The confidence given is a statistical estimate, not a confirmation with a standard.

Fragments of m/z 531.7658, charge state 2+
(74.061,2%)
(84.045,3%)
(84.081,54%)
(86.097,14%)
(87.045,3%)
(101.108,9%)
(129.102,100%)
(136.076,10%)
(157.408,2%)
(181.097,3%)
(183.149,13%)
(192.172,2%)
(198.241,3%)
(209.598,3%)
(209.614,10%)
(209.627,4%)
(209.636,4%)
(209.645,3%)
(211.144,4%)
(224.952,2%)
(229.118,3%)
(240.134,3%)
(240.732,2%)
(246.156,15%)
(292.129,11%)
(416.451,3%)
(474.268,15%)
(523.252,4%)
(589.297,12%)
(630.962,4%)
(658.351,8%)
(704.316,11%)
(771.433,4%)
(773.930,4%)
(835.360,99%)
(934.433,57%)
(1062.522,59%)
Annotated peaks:
y2 +RA: 246.16
y4 +LD: 474.27
y5 +D: 589.30
y6 +D: 704.32
y7 +M: 835.36
y8 +V: 934.43
b2-17: 211.14
a1: 101.11
parent-17(2+): 523.25
parent: 1062.52
internal DL: 229.12
immonium K-17: 84.08
immonium L/I: 86.10
Assignment: KVMDDLDRA
Match confidence: confident
Alternative assignments: -
Modified residues: none; Formula: C43H75N13O16S; Mass error: -0.5 ppm; Share of listed intensity explained: 63%; Bond coverage: 6 of 8; Taxon: Homo sapiens

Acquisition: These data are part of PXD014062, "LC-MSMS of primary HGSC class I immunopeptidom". The biological source of the sample is Homo sapiens. Sample conditions: material: ovarian tumor tissue; clinical group: high-grade serous ovarian carcinoma; extract: MHC class I immunoprecipitated peptides (W6/32). The peptides were measured without protease digestion. Mass spectrometer used: Q Exactive HF.